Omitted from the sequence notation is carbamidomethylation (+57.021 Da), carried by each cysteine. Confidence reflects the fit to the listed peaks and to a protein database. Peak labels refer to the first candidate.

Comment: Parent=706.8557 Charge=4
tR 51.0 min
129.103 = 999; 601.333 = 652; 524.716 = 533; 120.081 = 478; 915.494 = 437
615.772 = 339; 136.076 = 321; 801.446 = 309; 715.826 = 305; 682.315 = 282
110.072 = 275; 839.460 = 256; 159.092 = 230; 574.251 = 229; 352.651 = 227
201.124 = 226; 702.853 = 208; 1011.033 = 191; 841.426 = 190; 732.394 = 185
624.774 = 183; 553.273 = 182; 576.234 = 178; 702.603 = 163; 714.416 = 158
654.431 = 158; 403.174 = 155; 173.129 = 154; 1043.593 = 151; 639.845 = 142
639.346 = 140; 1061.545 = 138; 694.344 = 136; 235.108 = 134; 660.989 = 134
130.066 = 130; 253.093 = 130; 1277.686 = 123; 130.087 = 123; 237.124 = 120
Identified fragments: 601.333: y5, 714.416: y6 +L, 801.446: y7 +S, 915.494: y8 +N, 1043.593: y9 +K, 1277.686: y11 +YA, 639.346: y11^2+, 732.394: y13^2+ +SV, 839.460: y15^2+ +TI, 253.093: b2 +HD, 576.234: b4 +WH, 352.651: b5^2+ +Q, 403.174: b6^2+ +T, 524.716: b9^2+ +GGE, 574.251: b10^2+ +V, 624.774: b11^2+ +T, 615.772: b11-18^2+, 715.826: b13-18^2+, 702.603: prec-17^4+, 173.129: internal VT-28, 201.124: internal VT, 235.108: internal YA, 110.072: imm. H, 136.076: imm. Y, 159.092: imm. W, 639.845: y11^2+ iso1, 702.853: prec-17^4+ iso1
Call: HDWHQTGGEVTISVYAKNSLPELSR - almost certain, 99%
Molecular formula: C124H190N36O40 | Precursor error: -0.1 ppm | Species: Homo sapiens | Stretches of unproven order: H1-D2, W3-H4, G7-E9, S13-V14, Y15-A16, P21-R25

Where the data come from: Species: Homo sapiens. Protein cleavage by trypsin. The fragmentation method was HCD.